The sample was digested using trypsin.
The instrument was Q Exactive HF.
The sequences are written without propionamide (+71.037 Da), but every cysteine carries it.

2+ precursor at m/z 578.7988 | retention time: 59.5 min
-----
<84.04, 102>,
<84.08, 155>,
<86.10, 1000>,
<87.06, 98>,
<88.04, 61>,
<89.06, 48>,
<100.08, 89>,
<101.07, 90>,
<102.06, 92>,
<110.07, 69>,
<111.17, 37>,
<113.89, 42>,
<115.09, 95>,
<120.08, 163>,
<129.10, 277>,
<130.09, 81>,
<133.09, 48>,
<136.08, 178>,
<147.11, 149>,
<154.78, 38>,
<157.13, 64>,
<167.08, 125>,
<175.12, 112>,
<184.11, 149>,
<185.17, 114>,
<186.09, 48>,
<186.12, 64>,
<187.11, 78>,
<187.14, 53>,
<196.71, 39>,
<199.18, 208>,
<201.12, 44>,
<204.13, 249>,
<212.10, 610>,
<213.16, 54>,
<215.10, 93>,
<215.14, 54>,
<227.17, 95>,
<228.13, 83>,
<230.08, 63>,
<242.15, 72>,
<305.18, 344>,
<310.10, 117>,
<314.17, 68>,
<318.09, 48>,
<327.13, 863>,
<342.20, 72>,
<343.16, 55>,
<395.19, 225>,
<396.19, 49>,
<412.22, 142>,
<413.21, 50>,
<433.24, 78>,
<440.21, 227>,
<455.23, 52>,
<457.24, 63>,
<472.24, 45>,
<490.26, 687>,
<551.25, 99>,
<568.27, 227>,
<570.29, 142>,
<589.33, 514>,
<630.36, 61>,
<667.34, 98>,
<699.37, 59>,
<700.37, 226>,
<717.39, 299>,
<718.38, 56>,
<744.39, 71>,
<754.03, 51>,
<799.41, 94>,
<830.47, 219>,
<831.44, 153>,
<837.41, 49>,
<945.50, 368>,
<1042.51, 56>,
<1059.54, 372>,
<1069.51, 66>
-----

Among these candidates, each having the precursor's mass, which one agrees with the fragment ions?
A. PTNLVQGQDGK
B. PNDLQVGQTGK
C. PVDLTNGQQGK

(B)
b and y ions matched to peaks: 3 for A, 15 for B and 3 for C.

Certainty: 99%
Ions assigned: 84.04: imm Q-NH3; 84.08: imm K-NH3; 86.10: imm L/I; 87.06: imm N; 88.04: imm D; 101.07: imm Q; 129.10: y1-H2O; 130.09: y1-NH3; 147.11: y1; 184.11: a2; 186.09: internal GQ; 186.12: y2-H2O; 187.11: y2-NH3; 204.13: y2; 212.10: b2; 228.13: internal QV; 230.08: internal ND; 242.15: internal LQ; 305.18: y3; 310.10: b3-NH3; 327.13: b3; 343.16: internal NDL; 412.22: a4; 413.21: internal QVGQ; 433.24: y4; 440.21: b4; 490.26: y5; 551.25: b5-NH3; 568.27: b5; 570.29: precursor-NH3^2+; 589.33: y6; 667.34: b6; 699.37: y7-H2O; 700.37: y7-NH3; 717.39: y7; 830.47: y8; 945.50: y9; 1042.51: y10-NH3; 1059.54: y10